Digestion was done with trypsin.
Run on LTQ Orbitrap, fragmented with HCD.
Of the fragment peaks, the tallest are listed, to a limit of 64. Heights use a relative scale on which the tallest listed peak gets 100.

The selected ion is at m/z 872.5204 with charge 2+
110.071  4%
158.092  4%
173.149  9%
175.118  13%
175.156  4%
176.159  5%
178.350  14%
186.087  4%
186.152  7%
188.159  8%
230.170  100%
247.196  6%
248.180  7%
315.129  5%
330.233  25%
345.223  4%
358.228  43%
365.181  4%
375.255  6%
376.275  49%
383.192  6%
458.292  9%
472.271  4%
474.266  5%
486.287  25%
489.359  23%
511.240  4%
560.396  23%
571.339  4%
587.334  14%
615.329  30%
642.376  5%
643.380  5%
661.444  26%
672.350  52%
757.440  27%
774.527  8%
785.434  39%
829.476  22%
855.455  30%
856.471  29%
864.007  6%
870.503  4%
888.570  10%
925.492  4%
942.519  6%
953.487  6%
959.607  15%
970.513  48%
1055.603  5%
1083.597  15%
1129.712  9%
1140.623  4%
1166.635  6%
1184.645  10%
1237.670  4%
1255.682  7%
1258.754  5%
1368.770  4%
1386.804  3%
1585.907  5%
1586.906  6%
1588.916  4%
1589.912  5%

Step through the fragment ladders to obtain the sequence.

The precursor, m/z 872.5204 with charge state 2+, has neutral mass 1743.026 Da.

y fragments, read from the C-terminus, starting with one water and one proton (19.018):
y1 376.275: +357.257 = K(+229.16)
y2 489.359: +113.084 = L/I
y3 560.396: +71.037 = A
y4 661.444: +101.048 = T
y5 774.527: +113.083 = L/I
y6 888.570: +114.043 = N
y7 959.607: +71.037 = A
y9 1129.712: +170.105 = perhaps A + V, or G + L/I (order unknown)
y10 1258.754: +129.042 = E
y11 1386.804: +128.050 = Q
Mass difference, last y ion to MH+: 357.23 = Q with the terminal +229.16

Beginning at a proton (1.007), read the b ions from the N-terminus:
b1 358.228: +357.221 = Q with the terminal +229.16
b2 486.287: +128.059 = Q
b3 615.329: +129.042 = E
b4 672.350: +57.021 = G
b5 785.434: +113.084 = L/I
b6 856.471: +71.037 = A
b7 970.513: +114.042 = N
b8 1083.597: +113.084 = L/I
b9 1184.645: +101.048 = T
b10 1255.682: +71.037 = A
b11 1368.770: +113.088 = L/I
From the last b ion to the whole peptide (MH+, less water): 357.25 = K(+229.16)

[TMT6plex]-QQEGIANITALK[TMT6plex], calculated mass 1743.030 Da, is the peptide that was matched. Telling L from I takes more than these masses.

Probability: 0.99
Annotated peaks: 158.092 (int(AN-CO)), 186.087 (int(AN)), 230.170 (whole tag), 315.129 (int(QEG)), 330.233 (a1), 358.228 (b1), 376.275 (y1), 458.292 (a2), 486.287 (b2), 489.359 (y2), 560.396 (y3), 587.334 (a3), 615.329 (b3), 661.444 (y4), 672.350 (b4), 757.440 (a5), 774.527 (y5), 785.434 (b5), 856.471 (b6), 864.007 (precursor-NH3^2), 888.570 (y6), 942.519 (a7), 953.487 (b7-NH3), 959.607 (y7), 970.513 (b7), 1055.603 (a8), 1083.597 (b8), 1129.712 (y9), 1166.635 (b9-H2O), 1184.645 (b9), 1237.670 (b10-H2O), 1255.682 (b10), 1258.754 (y10), 1368.770 (b11), 1386.804 (y11)